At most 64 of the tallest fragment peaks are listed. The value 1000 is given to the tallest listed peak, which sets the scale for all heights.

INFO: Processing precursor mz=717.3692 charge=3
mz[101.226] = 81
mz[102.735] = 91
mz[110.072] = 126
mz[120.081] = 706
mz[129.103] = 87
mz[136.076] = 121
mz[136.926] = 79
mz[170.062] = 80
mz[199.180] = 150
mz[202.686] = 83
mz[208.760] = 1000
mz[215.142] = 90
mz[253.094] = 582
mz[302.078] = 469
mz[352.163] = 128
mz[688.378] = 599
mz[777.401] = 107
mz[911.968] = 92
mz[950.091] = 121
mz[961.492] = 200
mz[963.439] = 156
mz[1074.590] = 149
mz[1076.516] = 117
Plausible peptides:
- SGLKEIFDAIIC(cam)DPPYGVR | toss-up
Fragment ions: 120.08 immonium F | 136.08 immonium Y | 688.38 y6 | 961.49 b9 | 963.44 y8 | 1074.59 b10 | 1076.52 y9

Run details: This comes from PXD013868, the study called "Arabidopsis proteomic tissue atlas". The sample is from Arabidopsis thaliana. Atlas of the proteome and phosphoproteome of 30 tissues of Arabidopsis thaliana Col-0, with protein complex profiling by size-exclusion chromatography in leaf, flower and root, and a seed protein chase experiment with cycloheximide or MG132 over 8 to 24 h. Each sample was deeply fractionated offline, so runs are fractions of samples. Recorded for this sample: strain: Columbia-0; genotype: wild type. The peptides come from proteins digested with trypsin. Tandem mass spectra were obtained on Q Exactive HF by means of HCD fragmentation.